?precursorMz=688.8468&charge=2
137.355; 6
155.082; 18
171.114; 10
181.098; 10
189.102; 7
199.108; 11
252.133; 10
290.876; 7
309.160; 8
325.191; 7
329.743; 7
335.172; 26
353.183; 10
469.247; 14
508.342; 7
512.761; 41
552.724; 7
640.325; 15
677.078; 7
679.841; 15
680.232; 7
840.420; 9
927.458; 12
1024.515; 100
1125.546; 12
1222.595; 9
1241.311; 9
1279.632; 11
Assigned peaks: 325.191 y3 +SGR[Label:13C(6)] | 469.247 y5 +GS | 840.420 y9 | 927.458 y10 +S | 1024.515 y11 +P | 512.761 y11²⁺ | 1125.546 y12 +T | 1222.595 y13 +P | 1279.632 y14 +G | 640.325 y14²⁺ | 155.082 b2 +PG | 252.133 b3 +P | 353.183 b4 +T | 335.172 b4-H2O | 679.841 prec-H2O²⁺ | 171.114 int PT-CO | 181.098 int PT-H2O | 199.108 int PT
Possible peptides:
* PGPTPSGTNVGSSGR[Label:13C(6)] (confident)
Mods: a heavy SILAC label on R15; Molecular formula: C49[13C]6H91N19O22; Calculated monoisotopic mass: 1375.6787 Da; Mass error: +0.2 ppm; Source protein: Protein transport protein Sec61 subunit beta (SEC61B, P60468); Position in protein: 2-16; Neutral mass: 1375.679 Da

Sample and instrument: The sample originates from Homo sapiens. Gastric cancer cell lysates mixed with a heavy SILAC-labelled reference proteome, digested, peptides fractionated, and fractions analysed by LC-MS/MS on a Q Exactive. Sample details: strain: SNU-16; material: cells; health: stomach cancer; fraction: fraction 6. The protease here was trypsin. Fragment spectra were generated by HCD and measured on Q Exactive.